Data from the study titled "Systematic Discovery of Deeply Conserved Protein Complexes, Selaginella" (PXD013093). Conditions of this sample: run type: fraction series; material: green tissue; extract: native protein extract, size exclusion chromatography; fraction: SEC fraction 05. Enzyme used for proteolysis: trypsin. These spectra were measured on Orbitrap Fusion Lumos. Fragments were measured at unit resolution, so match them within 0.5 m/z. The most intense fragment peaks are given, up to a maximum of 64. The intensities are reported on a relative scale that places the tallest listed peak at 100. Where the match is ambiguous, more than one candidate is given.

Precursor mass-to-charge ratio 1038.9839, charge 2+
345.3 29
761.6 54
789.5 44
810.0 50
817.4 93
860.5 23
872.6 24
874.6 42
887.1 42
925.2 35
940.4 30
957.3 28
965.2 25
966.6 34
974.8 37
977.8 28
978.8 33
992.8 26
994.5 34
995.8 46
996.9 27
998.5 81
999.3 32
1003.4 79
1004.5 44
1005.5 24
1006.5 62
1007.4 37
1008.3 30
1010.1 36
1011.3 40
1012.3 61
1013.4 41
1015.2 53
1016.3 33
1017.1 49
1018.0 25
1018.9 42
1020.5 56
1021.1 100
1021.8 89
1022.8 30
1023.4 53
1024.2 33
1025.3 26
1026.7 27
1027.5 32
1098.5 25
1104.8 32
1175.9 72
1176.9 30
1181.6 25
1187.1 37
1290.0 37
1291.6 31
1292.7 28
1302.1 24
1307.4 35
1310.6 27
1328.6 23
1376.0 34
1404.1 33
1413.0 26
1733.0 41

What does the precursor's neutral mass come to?
In daltons, 2075.953, from (m/z − 1.00728) × 2.

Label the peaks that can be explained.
[(345.3, "y3 +PTK"), (761.6, "y7"), (874.6, "y8 +I"), (1003.4, "y9 +E"), (1104.8, "y10 +T"), (1175.9, "y11 +A"), (1404.1, "y13 +DI"), (925.2, "y17++"), (789.5, "b7"), (1733.0, "b16"), (957.3, "b18-H2O++"), (1004.5, "y9 isotope"), (1176.9, "y11 isotope")]

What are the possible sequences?
[+42.0106]-ADDDSKDIATEIGPFDPTK (0.99)